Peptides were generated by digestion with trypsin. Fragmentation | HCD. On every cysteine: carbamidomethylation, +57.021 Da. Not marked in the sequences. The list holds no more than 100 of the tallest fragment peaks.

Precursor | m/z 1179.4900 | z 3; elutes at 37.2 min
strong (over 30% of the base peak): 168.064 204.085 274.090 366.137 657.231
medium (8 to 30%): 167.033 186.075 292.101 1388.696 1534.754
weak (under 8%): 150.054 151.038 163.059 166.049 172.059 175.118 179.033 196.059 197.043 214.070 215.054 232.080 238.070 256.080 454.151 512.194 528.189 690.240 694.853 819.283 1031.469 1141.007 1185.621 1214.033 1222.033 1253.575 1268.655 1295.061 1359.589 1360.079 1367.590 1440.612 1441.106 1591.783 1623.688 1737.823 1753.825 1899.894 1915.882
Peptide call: unknown
Precursor neutral mass: 3535.448 Da